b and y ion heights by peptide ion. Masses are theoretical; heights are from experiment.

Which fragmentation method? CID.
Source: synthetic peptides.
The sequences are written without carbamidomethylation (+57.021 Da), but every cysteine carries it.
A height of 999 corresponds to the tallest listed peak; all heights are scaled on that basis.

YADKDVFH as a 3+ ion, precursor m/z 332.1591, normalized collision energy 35
156.077 ... 60 [y1]
201.610 ... 20 [y3²⁺]
235.108 ... 90 [b2]
239.618 ... 10 [b4²⁺]
259.124 ... 20 [y4²⁺]
297.132 ... 70 [b5²⁺]
303.145 ... 120 [y2]
323.171 ... 270 [y5²⁺]
346.666 ... 20 [b6²⁺]
350.135 ... 30 [b3]
380.685 ... 659 [y6²⁺]
402.214 ... 50 [y3]
416.203 ... 999 [y7²⁺]
478.230 ... 20 [b4]
517.241 ... 40 [y4]

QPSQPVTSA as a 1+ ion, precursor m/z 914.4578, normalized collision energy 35
313.151 ... 42 [b3]
441.209 ... 312 [b4]
474.256 ... 999 [y5]
538.262 ... 62 [b5]
602.314 ... 187 [y6]
637.330 ... 187 [b6]
689.346 ... 187 [y7]
738.378 ... 125 [b7]
786.399 ... 83 [y8]
825.410 ... 458 [b8]

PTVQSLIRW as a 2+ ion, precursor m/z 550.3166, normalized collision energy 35
199.108 ... 150 [b2]
205.097 ... 40 [y1]
298.176 ... 140 [b3]
337.703 ... 10 [y5²⁺]
361.198 ... 330 [y2]
401.732 ... 40 [y6²⁺]
426.235 ... 230 [b4]
448.272 ... 999 [b8²⁺]
451.266 ... 40 [y7²⁺]
474.282 ... 320 [y3]
501.790 ... 30 [y8²⁺]
513.267 ... 210 [b5]
587.366 ... 240 [y4]
626.351 ... 90 [b6]
674.398 ... 799 [y5]
739.435 ... 140 [b7]
802.457 ... 769 [y6]
895.536 ... 200 [b8]
901.525 ... 739 [y7]
1002.573 ... 210 [y8]

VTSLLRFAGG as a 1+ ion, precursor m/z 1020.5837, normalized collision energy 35
401.239 ... 70 [b4]
507.267 ... 120 [y5]
514.324 ... 150 [b5]
620.352 ... 120 [y6]
670.425 ... 999 [b6]
733.436 ... 230 [y7]
817.493 ... 200 [b7]
820.468 ... 240 [y8]
888.530 ... 220 [b8]
921.515 ... 140 [y9]
945.552 ... 360 [b9]

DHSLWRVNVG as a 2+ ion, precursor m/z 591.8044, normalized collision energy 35
253.093 ... 448 [b2]
289.151 ... 26 [y3]
320.148 ... 26 [b5²⁺]
340.125 ... 115 [b3]
365.703 ... 13 [y6²⁺]
388.219 ... 51 [y4]
398.198 ... 38 [b6²⁺]
422.245 ... 13 [y7²⁺]
447.733 ... 38 [b7²⁺]
453.209 ... 102 [b4]
465.761 ... 13 [y8²⁺]
504.754 ... 423 [b8²⁺]
534.291 ... 448 [y9²⁺]
544.320 ... 230 [y5]
554.288 ... 999 [b9²⁺]
639.289 ... 77 [b5]
730.399 ... 410 [y6]
795.390 ... 102 [b6]
843.484 ... 384 [y7]
894.458 ... 102 [b7]
930.516 ... 666 [y8]
1008.501 ... 38 [b8]

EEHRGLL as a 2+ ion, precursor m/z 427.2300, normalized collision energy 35
132.102 ... 64 [y1]
229.658 ... 16 [y4²⁺]
245.186 ... 32 [y2]
259.092 ... 97 [b2]
298.187 ... 774 [y5²⁺]
302.207 ... 32 [y3]
305.141 ... 32 [b5²⁺]
361.683 ... 999 [b6²⁺]
362.709 ... 161 [y6²⁺]
396.151 ... 97 [b3]
458.309 ... 210 [y4]
552.253 ... 48 [b4]
595.367 ... 403 [y5]
609.274 ... 32 [b5]
722.358 ... 113 [b6]

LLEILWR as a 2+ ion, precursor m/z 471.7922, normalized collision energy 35
175.119 ... 80 [y1]
227.175 ... 430 [b2]
356.218 ... 210 [b3]
358.708 ... 40 [y5²⁺]
361.198 ... 250 [y2]
415.250 ... 70 [y6²⁺]
582.386 ... 220 [b5]
587.366 ... 250 [y4]
716.409 ... 999 [y5]
768.465 ... 50 [b6]
829.493 ... 40 [y6]

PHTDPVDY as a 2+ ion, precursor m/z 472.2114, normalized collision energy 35
182.081 ... 380 [y1]
235.119 ... 50 [b2]
297.108 ... 789 [y2]
324.161 ... 20 [b6²⁺]
336.167 ... 30 [b3]
381.674 ... 220 [b7²⁺]
451.194 ... 170 [b4]
493.229 ... 120 [y4]
548.246 ... 30 [b5]
608.256 ... 40 [y5]
647.315 ... 999 [b6]
709.304 ... 20 [y6]
762.342 ... 839 [b7]

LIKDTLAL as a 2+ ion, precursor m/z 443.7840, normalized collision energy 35
132.102 ... 90 [y1]
203.139 ... 160 [y2]
227.175 ... 270 [b2]
316.223 ... 10 [y3]
355.270 ... 50 [b3]
378.237 ... 210 [b7²⁺]
387.242 ... 20 [y7²⁺]
417.271 ... 30 [y4]
532.298 ... 30 [y5]
571.345 ... 20 [b5]
660.393 ... 999 [y6]
684.429 ... 290 [b6]
755.466 ... 589 [b7]
773.477 ... 40 [y7]

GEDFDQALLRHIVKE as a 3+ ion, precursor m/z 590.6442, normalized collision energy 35
187.071 ... 30 [b2]
276.155 ... 10 [y2]
302.098 ... 30 [b3]
447.780 ... 20 [y7²⁺]
449.167 ... 10 [b4]
488.308 ... 10 [y4]
504.322 ... 30 [y8²⁺]
539.840 ... 30 [y9²⁺]
564.194 ... 30 [b5]
573.283 ... 40 [b10²⁺]
603.870 ... 40 [y10²⁺]
625.367 ... 20 [y5]
641.812 ... 10 [b11²⁺]
661.383 ... 120 [y11²⁺]
692.252 ... 20 [b6]
698.354 ... 30 [b12²⁺]
734.917 ... 290 [y12²⁺]
747.889 ... 30 [b13²⁺]
763.289 ... 10 [b7]
792.431 ... 999 [y13²⁺]
811.936 ... 100 [b14²⁺]